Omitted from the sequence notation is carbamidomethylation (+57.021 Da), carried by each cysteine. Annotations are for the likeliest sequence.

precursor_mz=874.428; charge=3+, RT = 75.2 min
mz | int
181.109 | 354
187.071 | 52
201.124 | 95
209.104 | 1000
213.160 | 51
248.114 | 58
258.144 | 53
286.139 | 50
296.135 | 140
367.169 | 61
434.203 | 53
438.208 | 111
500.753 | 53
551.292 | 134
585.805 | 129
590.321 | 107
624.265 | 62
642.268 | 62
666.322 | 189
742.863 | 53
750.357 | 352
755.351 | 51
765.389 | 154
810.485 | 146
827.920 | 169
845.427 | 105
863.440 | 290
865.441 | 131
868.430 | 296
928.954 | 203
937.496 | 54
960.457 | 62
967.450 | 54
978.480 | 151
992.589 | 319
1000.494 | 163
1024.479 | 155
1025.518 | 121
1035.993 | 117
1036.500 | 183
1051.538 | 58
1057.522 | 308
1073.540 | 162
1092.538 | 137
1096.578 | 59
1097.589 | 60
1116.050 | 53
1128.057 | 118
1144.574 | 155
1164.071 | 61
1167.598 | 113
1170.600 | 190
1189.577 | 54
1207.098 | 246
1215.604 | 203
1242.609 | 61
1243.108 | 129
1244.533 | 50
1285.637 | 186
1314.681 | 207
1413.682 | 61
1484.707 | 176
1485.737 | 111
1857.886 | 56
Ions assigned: a2 = 181.109 | b2 = 209.104 | int(DGL) = 286.139 | b3 = 296.135 | b4 = 367.169 | b5 = 438.208 | y9++ = 500.753 | b6 = 551.292 | y11++ = 585.805 | y6 = 590.321 | b7 = 666.322 | y14++ = 742.863 | y7 = 750.357 | b8 = 765.389 | y16++ = 827.920 | y8-H2O = 845.427 | y8 = 863.440 | precursor-H2O+++ = 868.430 | y18++ = 928.954 | b10 = 967.450 | y19++ = 978.480 | y9 = 1000.494 | b11 = 1024.479 | y20++ = 1035.993 | y20++ M+1 = 1036.500 | y10 = 1057.522 | y21++ = 1092.538 | y22++ = 1128.057 | y11 = 1170.600 | y24++ = 1207.098 | y25++ = 1242.609 | y25++ M+1 = 1243.108 | y12 = 1285.637 | y13 = 1413.682 | y14 = 1484.707
Assignment: HASAALDVSDGLAQDLGHLCTASGVR (high)
Mods: only the fixed ones | Calculated monoisotopic mass: 2620.2664 Da | Share of listed intensity explained: 70% | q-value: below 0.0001 | From protein: Thiamine-monophosphate kinase (thiL, Q1CXQ9) | Location: 198-223 | Species: Myxococcus xanthus | Order not fixed by the main ion series: S9-D10, T21-R26

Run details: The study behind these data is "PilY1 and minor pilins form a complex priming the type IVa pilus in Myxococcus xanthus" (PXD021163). Species of origin: Myxococcus xanthus DK 1622. Protein digestion was performed with trypsin. Measurements were performed with Q Exactive as the instrument.